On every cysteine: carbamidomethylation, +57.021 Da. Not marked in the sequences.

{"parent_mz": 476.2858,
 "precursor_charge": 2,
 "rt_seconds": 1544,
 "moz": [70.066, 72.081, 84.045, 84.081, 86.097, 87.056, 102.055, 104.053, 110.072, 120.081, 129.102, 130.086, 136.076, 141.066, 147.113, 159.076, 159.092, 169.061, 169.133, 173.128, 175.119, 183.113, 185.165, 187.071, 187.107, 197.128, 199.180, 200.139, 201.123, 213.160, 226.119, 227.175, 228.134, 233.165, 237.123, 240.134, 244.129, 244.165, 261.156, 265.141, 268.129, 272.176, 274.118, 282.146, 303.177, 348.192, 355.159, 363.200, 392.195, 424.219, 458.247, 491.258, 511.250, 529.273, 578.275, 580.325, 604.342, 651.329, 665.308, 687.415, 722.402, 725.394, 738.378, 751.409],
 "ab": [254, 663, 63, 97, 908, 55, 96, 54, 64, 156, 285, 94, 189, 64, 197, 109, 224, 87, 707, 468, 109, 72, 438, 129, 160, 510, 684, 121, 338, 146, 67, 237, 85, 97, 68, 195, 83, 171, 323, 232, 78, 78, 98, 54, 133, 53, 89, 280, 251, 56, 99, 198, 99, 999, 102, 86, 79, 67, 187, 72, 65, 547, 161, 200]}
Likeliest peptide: ILPVPEQR, very likely, 90%
Modifications: none; Molecular formula: C43H74N12O12; Monoisotopic mass: 950.5549 Da; Precursor mass error: +2.2 ppm; Intensity explained: 40%; Bonds covered: 4 of 7; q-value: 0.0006; From protein: Phosphoglucomutase-2 (PSYICH_LOCUS2845, A0A9P0CMF2); Location: 260-267; Protein's organism: Psylliodes chrysocephalus; Measured neutral mass: 950.557 Da; Order taken from the database: P3-V4, P5-E6
Ion assignments: y1 = 175.119, y2 = 303.177, y4 = 529.273, y4^2 = 265.141, y6 = 725.394, y6^2 = 363.200, b2 = 227.175, a2 = 199.180, internal-PEQ = 355.159, imm(P) = 70.066, imm(V) = 72.081, imm(E-18) = 84.045, imm(L/I) = 86.097, imm(E) = 102.055

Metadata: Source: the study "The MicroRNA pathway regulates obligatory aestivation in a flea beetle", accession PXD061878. Organism(s): Psylliodes chrysocephalus. Sample details: material: whole body, adult females (pool of 4). Proteins were digested with trypsin. Precursors were fragmented using HCD; instrument: Q Exactive.